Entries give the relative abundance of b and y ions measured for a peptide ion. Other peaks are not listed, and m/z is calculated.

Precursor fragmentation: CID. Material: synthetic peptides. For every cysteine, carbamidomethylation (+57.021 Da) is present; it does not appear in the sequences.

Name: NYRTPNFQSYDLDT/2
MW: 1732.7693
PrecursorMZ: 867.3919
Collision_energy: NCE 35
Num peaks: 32
278.114 11 b2
348.177 20 y3
434.215 149 b3
447.217 3 b7^2+
463.203 34 y4
511.246 14 b8^2+
535.262 155 b4
554.762 46 b9^2+
626.267 45 y5
632.315 13 b5
636.294 56 b10^2+
693.807 350 b11^2+
713.299 100 y6
728.839 60 y12^2+
746.358 135 b6
750.349 668 b12^2+
807.863 999 b13^2+
810.370 45 y13^2+
841.357 148 y7
893.426 216 b7
988.426 53 y8
1021.485 553 b8
1102.469 7 y9
1108.517 201 b9
1199.521 150 y10
1271.580 311 b10
1300.569 123 y11
1386.607 148 b11
1456.670 59 y12
1499.691 58 b12
1614.718 3 b13
1619.734 1 y13

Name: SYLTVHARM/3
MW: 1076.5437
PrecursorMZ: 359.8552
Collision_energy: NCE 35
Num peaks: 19
150.058 5 y1
189.102 1 y3^2+
251.103 128 b2
257.631 33 y4^2+
306.159 2 y2
307.166 10 y5^2+
351.184 25 b6^2+
357.689 1 y6^2+
364.187 1 b3
377.197 8 y3
414.231 999 y7^2+
464.754 8 b8^2+
465.234 17 b4
495.763 51 y8^2+
514.255 14 y4
564.303 1 b5
613.324 3 y5
714.372 1 y6
827.456 1 y7

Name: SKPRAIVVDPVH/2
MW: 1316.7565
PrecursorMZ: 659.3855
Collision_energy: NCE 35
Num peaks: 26
216.134 6 b2
255.145 14 y2
313.187 3 b3
327.208 4 b6^2+
352.198 340 y3
425.245 3 y8^2+
426.277 5 b8^2+
467.225 63 y4
469.288 16 b4
483.790 24 b9^2+
532.317 18 b10^2+
540.325 5 b5
551.822 189 y10^2+
566.293 36 y5
581.851 40 b11^2+
615.870 5 y11^2+
653.409 19 b6
665.362 5 y6
752.478 55 b7
778.446 6 y7
849.483 17 y8
851.546 164 b8
966.573 999 b9
1063.626 17 b10
1102.637 27 y10
1162.694 499 b11

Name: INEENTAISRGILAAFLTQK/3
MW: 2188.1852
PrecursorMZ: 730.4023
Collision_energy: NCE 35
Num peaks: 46
228.134 92 b2
245.155 12 y4^2+
275.171 26 y2
354.208 8 y6^2+
357.177 89 b3
376.219 274 y3
446.269 70 y8^2+
486.219 58 b4
489.303 147 y4
502.811 9 y9^2+
531.321 1 y10^2+
564.786 79 b10^2+
593.297 292 b11^2+
600.262 46 b5
609.372 97 y11^2+
636.372 675 y5
649.839 442 b12^2+
652.888 478 y12^2+
701.310 28 b6
706.381 384 b13^2+
707.409 646 y6
709.430 370 y13^2+
741.899 63 b14^2+
744.948 236 y14^2+
772.347 69 b7
777.418 242 b15^2+
778.446 573 y7
795.472 322 y15^2+
852.494 451 y16^2+
885.431 80 b8
891.530 999 y8
907.494 415 b17^2+
917.015 659 y17^2+
958.018 44 b18^2+
972.463 99 b9
1004.614 33 y9
1038.558 549 y19^2+
1061.635 76 y10
1128.564 12 b10
1185.586 66 b11
1217.736 4 y11
1298.670 54 b12
1411.754 9 b13
1482.791 1 b14
1553.828 3 b15
1700.897 2 b16

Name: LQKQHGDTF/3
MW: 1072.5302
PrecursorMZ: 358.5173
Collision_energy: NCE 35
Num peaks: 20
166.086 149 y1
185.626 1 b3^2+
242.150 44 b2
249.655 2 b4^2+
267.134 19 y2
288.624 2 y5^2+
318.185 6 b5^2+
346.696 58 b6^2+
352.654 374 y6^2+
370.245 1 b3
382.161 1 y3
404.209 66 b7^2+
416.701 31 y7^2+
439.182 1 y4
454.733 999 b8^2+
480.730 33 y8^2+
576.241 1 y5
635.362 1 b5
692.384 1 b6
807.411 1 b7

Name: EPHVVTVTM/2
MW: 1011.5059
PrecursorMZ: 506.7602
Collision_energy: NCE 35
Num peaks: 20
150.058 256 y1
227.103 7 b2
232.119 1 b4^2+
251.106 999 y2
332.177 8 b6^2+
350.174 74 y3
364.162 15 b3
393.713 5 y7^2+
432.235 392 b8^2+
442.239 24 y8^2+
451.222 163 y4
463.230 19 b4
550.291 16 y5
562.298 141 b5
649.359 10 y6
663.346 75 b6
762.414 591 b7
786.418 11 y7
863.462 594 b8
883.471 2 y8

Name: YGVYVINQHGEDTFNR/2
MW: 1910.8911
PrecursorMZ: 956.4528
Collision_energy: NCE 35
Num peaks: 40
289.162 36 y2
320.160 105 b3
436.230 59 y3
483.224 112 b4
488.218 25 y8^2+
537.278 752 y4
537.772 752 b9^2+
552.247 27 y9^2+
566.283 9 b10^2+
582.292 153 b5
609.268 27 y10^2+
630.804 8 b11^2+
652.305 250 y5
665.810 81 y11^2+
688.318 2 b12^2+
695.376 92 b6
738.841 9 b13^2+
781.348 120 y6
796.876 213 y13^2+
809.419 42 b7
812.376 10 b14^2+
838.369 957 y7
869.397 10 b15^2+
874.921 41 y15^2+
937.478 73 b8
975.428 823 y8
1074.537 346 b9
1103.486 250 y9
1131.558 67 b10
1217.529 999 y10
1260.601 138 b11
1330.613 689 y11
1375.628 388 b12
1429.682 175 y12
1476.675 26 b13
1592.745 33 y13
1623.744 22 b14
1691.814 1 y14
1737.787 40 b15
1748.835 2 y15

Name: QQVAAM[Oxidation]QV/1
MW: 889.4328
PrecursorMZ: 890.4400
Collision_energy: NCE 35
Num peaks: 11
257.124 17 b2
356.193 64 b3
393.180 645 y3
427.230 126 b4
464.217 456 y4
498.267 256 b5
535.254 840 y5
634.323 999 y6
645.302 731 b6
762.381 61 y7
773.361 988 b7